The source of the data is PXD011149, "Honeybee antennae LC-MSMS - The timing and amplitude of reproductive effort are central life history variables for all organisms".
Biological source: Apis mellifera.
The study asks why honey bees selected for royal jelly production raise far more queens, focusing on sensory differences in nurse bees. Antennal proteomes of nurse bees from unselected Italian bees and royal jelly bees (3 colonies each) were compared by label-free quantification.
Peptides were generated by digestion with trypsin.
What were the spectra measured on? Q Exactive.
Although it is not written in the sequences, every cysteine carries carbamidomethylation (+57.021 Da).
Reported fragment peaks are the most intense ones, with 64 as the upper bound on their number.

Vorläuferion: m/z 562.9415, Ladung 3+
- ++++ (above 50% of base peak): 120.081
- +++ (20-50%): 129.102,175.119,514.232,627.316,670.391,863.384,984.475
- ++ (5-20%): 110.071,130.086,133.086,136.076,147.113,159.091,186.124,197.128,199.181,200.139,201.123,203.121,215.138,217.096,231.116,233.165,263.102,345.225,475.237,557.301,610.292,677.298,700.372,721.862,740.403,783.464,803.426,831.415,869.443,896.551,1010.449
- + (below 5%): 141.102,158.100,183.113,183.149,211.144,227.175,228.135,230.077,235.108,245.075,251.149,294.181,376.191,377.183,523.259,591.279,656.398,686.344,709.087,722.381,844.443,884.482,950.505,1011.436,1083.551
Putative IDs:
- FDNINVDEILHSDR (very high, 99%)
Modified residues: none
Precursor error: +1.0 ppm
Intensity explained: 40%
Stretches of unproven order: F1-D2, N3-N5, S12-D13
Assignments: [(175.119, "y1"), (377.183, "y3"), (514.232, "y4"), (627.316, "y5"), (740.403, "y6"), (869.443, "y7"), (984.475, "y8"), (1083.551, "y9"), (263.102, "b2"), (610.292, "y5-NH3"), (722.381, "y6-H2O"), (235.108, "a2"), (110.071, "Imm-H"), (120.081, "Imm-F")]